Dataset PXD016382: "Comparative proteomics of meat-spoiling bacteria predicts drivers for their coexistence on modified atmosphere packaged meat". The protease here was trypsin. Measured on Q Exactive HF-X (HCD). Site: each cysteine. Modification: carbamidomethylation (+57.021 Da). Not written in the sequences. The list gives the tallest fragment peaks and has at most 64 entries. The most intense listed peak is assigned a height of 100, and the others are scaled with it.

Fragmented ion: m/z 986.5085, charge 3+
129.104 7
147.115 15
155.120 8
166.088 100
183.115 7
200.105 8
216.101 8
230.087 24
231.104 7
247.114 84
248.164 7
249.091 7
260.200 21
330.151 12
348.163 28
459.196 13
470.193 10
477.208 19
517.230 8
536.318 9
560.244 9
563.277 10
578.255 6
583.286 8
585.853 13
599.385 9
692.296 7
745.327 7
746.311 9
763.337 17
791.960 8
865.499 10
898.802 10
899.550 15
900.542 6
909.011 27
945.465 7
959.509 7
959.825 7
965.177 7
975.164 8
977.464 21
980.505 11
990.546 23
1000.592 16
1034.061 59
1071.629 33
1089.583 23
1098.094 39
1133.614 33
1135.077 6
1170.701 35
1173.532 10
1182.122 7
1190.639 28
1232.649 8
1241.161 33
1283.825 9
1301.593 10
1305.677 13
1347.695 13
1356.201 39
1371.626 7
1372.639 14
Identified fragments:
| m/z | ion |
|---|---|
| 147.12 | y(1) +K |
| 260.20 | y(2) +I |
| 599.39 | y(5) +PIE |
| 899.55 | y(8) +GSR |
| 1000.59 | y(9) +T |
| 1071.63 | y(10) +A |
| 536.32 | y(10)^2 |
| 1170.70 | y(11) +V |
| 585.85 | y(11)^2 |
| 791.96 | y(15)^2 |
| 865.50 | y(16)^2 +F |
| 909.01 | y(17)^2 +S |
| 990.55 | y(18)^2 +Y |
| 1034.06 | y(19)^2 +S |
| 1098.09 | y(20)^2 +Q |
| 1133.61 | y(21)^2 +A |
| 1190.64 | y(22)^2 +N |
| 1241.16 | y(23)^2 +T |
| 1305.68 | y(24)^2 +E |
| 1356.20 | y(25)^2 +T |
| 247.11 | b(2) +VM(ox) |
| 348.16 | b(3) +T |
| 477.21 | b(4) +E |
| 578.26 | b(5) +T |
| 692.30 | b(6) +N |
| 763.34 | b(7) +A |
| 129.10 | y(1)-18 |
| 1089.58 | y(20)-17^2 |
| 1182.12 | y(22)-17^2 |
| 1232.65 | y(23)-17^2 |
| 1347.70 | y(25)-17^2 |
| 183.12 | b(2)-64 |
| 330.15 | b(3)-18 |
| 459.20 | b(4)-18 |
| 560.24 | b(5)-18 |
| 745.33 | b(7)-18 |
| 746.31 | b(7)-17 |
| 965.18 | prec-64^3 |
| 980.51 | prec-18^3 |
| 200.11 | int(AQ) |
| 216.10 | int(TN) |
Possible peptides:
* VM(ox)TETNAQSYSFNNAIVATGSRPIEIK: 99%
Formula: C127H205N35O44S; Monoisotopic mass: 2956.4600 Da; Error: +14.7 ppm; Share of listed intensity explained: 72%; Bond coverage: 18 of 26; Protein match: Dihydrolipoyl dehydrogenase (lpdA, A0AAW9K3A7); Taxon: Carnobacterium maltaromaticum; Measured neutral mass: 2956.504 Da